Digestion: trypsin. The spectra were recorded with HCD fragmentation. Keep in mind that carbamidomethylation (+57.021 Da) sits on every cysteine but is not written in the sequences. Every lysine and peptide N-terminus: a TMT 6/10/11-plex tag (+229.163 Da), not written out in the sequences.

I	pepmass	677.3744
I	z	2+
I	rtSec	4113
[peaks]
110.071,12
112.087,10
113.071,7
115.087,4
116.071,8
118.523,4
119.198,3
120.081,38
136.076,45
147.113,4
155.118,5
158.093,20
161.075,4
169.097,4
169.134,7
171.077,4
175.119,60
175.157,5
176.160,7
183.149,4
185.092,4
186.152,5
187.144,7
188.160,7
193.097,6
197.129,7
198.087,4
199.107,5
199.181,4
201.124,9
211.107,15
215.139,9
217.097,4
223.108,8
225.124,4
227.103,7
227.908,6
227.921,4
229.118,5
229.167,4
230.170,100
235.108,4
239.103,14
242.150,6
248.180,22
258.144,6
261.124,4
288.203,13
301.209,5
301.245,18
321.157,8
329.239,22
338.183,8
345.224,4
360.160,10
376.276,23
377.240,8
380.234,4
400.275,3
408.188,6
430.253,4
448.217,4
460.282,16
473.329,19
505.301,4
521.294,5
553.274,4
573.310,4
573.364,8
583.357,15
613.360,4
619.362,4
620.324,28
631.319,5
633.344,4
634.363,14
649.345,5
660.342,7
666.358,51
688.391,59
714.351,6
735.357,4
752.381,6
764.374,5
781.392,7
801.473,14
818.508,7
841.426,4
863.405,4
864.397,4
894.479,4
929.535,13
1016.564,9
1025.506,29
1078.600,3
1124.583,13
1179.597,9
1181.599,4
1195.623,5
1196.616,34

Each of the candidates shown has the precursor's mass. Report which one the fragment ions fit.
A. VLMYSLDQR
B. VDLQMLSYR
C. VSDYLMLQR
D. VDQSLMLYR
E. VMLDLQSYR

Choose E, VMLDLQSYR. b and y ions matched: 5 for A, 6 for B, 3 for C, 5 for D and 13 for E.

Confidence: 0.99
Labelled peaks: 112.087 -> R-17 immonium, 136.076 -> Y immonium, 158.093 -> y(1)-17, 175.119 -> y(1), 230.170 -> cleaved tag, 301.245 -> a(1), 321.157 -> y(2)-17, 329.239 -> b(1), 338.183 -> y(2), 360.160 -> internal MLD, 408.188 -> y(3)-17, 460.282 -> b(2), 553.274 -> y(4), 573.364 -> b(3), 666.358 -> y(5), 688.391 -> b(4), 781.392 -> y(6), 801.473 -> b(5), 929.535 -> b(6), 1016.564 -> b(7), 1025.506 -> y(8)